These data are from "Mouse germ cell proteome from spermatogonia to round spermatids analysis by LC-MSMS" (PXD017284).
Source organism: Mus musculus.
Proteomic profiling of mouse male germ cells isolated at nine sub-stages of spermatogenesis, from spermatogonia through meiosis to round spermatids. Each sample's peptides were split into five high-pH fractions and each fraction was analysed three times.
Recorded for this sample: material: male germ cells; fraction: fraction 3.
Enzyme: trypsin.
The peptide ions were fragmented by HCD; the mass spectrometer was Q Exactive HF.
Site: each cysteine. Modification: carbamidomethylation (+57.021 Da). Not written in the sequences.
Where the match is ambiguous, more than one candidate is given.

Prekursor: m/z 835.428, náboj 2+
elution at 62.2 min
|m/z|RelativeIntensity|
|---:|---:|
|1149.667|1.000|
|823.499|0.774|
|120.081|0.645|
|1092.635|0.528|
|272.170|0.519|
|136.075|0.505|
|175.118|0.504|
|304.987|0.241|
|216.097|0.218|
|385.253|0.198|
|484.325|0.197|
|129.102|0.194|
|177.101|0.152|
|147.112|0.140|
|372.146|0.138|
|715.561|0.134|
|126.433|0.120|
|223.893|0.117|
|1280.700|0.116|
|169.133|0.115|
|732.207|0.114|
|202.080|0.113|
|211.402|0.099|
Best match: TNSSMGPATPLEVPLR (99%)
PTMs: none; Formula: C71H120N20O24S; Bond coverage: 8 of 15; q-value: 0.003; Species: Mus musculus; Measured neutral mass: 1668.841 Da; Termini: one end was not made by the enzyme
Marked peaks:
  175.118 y1
  202.080 internal NS
  216.097 b2
  372.146 b4-18
  385.253 y3
  484.325 y4
  823.499 y7
  1092.635 y10
  1149.667 y11
  1280.700 y12